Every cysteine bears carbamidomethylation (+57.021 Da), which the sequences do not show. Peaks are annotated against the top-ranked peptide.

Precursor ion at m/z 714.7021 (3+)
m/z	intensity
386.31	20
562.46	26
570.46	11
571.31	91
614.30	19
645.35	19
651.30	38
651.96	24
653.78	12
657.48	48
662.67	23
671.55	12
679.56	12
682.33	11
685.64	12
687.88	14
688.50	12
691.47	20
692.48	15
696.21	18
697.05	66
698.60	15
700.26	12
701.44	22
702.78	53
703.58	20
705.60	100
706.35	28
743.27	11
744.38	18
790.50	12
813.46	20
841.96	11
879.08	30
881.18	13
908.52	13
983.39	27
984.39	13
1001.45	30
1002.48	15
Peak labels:
386.31  y4
570.46  y6
657.48  y7
744.38  y8
571.31  y12++
671.55  y14++
1001.45  b10
743.27  b15++
879.08  b18++
983.39  b10-H2O
813.46  b17-H2O++
984.39  b10-H2O M+1
1002.48  b10 M+1
Proposed sequence: ATPATE[Methyl]ESTVPATQSSALPAAK, very low, 35%; or other, moderate, 65%
Measured neutral mass: 2141.084 Da

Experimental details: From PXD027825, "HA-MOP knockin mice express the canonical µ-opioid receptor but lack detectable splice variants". The biological source of the sample is Mus musculus. Experimental condition: material: brain HA immunoprecipitate, HA-MOP gel band; genotype: HA-MOP knock-in (HA-tagged Oprm1); treatment: morphine; dose: 30 mg/kg i.p; time: 30 min; extract: anti-HA immunoprecipitation, in-gel tryptic digest. The proteins underwent trypsin digestion. Acquired on LTQ Orbitrap Velos with CID. Fragment tolerance: 0.5 m/z.